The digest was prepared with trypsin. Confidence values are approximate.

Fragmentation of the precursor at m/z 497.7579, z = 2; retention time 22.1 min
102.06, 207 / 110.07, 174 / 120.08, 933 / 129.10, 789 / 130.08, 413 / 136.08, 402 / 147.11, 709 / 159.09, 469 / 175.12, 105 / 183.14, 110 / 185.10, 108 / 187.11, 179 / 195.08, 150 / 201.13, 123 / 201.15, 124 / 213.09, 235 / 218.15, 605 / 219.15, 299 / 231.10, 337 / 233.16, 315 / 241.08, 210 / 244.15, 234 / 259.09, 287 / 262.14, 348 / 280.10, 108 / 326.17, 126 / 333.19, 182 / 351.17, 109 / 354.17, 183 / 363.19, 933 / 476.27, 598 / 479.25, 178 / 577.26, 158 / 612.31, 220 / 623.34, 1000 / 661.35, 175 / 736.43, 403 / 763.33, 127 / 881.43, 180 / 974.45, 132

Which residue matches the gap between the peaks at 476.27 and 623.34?
Gap: 147.07 | Match: phenylalanine (F) | Residue mass: 147.07

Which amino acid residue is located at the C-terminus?
That is lysine (K).

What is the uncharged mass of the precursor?
The m/z less the proton mass (1.00728), all multiplied by 2, is 993.501 Da.

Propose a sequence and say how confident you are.
EEIFITDK (very strong, 99%)

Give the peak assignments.
147.11 y1 | 262.14 y2 | 363.19 y3 | 476.27 y4 | 623.34 y5 | 736.43 y6 | 259.09 b2 | 241.08 b2-18 | 354.17 b3-18 | 102.06 a1 | 231.10 a2 | 120.08 imm(F)

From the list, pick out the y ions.
y1, y2, y3, y4, y5 and y6.

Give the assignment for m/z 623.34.
The peak at m/z 623.34 is assigned to y5, which represents the last 5 residues (FITDK), charge 1+.

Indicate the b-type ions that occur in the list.
b2.

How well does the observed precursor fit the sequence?
The expected m/z is 497.7582, making the error -0.6 ppm.